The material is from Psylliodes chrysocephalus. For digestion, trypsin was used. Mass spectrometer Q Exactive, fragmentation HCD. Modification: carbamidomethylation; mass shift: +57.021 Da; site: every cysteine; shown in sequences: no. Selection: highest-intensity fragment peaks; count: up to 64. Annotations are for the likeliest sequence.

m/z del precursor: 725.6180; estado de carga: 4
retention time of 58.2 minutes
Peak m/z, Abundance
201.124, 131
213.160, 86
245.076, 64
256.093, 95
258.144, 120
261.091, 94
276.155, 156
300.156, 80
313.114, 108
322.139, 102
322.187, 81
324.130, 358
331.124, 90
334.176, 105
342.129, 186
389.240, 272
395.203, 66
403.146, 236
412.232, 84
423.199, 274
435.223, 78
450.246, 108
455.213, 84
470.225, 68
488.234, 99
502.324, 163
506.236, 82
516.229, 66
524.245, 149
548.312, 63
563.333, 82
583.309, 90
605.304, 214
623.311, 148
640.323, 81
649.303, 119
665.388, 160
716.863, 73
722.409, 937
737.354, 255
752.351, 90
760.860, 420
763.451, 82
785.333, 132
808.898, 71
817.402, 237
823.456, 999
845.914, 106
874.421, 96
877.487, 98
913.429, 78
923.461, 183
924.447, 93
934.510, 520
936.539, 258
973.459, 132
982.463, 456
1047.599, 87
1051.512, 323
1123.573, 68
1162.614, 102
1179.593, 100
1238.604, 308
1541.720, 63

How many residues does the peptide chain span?
Number of residues: 26.

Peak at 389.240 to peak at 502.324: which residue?
Taking the difference yields 113.084, in agreement with leucine or isoleucine (L/I), residue mass 113.084.

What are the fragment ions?
276.155: y2; 389.240: y3; 502.324: y4; 665.388: y5; 722.409: y6; 823.456: y7; 412.232: y7 2+; 936.539: y8; 324.130: b3; 423.199: b4; 524.245: b5; 623.311: b6; 737.354: b7; 1179.593: b10; 760.860: b13 2+; 817.402: b14 2+; 845.914: b15 2+; 874.421: b16 2+; 982.463: b18 2+; 258.144: y2-H2O; 506.236: b5-H2O; 605.304: b6-H2O; 752.351: b13-NH3 2+; 973.459: b18-H2O 2+; 395.203: a4; 201.124: internal VT; 245.076: internal ED; 322.139: internal TGY; 331.124: internal GGTD; 334.176: internal GYI; 342.129: internal PED; 435.223: internal LTGY; 455.213: internal PEDI; 470.225: internal KPED

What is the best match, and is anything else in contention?
ADHVTVNWQKPEDIGGTDLTGYILEK (99%)

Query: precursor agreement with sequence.
Theoretical m/z = 725.6173, thus error = +1.0 ppm.